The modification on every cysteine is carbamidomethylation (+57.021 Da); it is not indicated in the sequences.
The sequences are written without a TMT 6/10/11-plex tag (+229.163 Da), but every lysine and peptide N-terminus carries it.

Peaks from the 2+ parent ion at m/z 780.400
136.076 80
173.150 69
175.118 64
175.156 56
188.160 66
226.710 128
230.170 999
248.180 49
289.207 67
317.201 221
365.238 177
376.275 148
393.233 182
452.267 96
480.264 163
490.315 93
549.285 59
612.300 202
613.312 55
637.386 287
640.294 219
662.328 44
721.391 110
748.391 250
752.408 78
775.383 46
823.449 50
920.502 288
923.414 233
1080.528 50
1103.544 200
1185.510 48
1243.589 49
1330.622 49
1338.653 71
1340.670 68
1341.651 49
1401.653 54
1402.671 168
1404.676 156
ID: SYCPADFNK
Confidence: fairly confident, 90%
Molecular formula: C64[13C]8H108N14[15N]2O20S; Calculated monoisotopic mass: 1558.7856 Da; Matched intensity: 61%; Precursor neutral mass: 1558.785 Da; Order not fixed by the main ion series: none
Fragment annotation: 230.170 (intact tag), 920.502 (y6), 637.386 (y3), 923.414 (b6), 317.201 (b1), 640.294 (b3), 612.300 (a3), 480.264 (b2), 376.275 (y1), 452.267 (a2), 490.315 (y2), 136.076 (imm(Y)), 752.408 (y4), 289.207 (a1), 613.312 (a3 M+1), 823.449 (y5), 1080.528 (y7), 1243.589 (y8)

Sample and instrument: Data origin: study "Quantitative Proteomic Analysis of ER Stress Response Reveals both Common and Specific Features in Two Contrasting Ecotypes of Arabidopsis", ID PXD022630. Sample source (organism): Arabidopsis thaliana. The sample: material: whole seedlings. The protease used was trypsin. Run on Q Exactive, fragmented with HCD.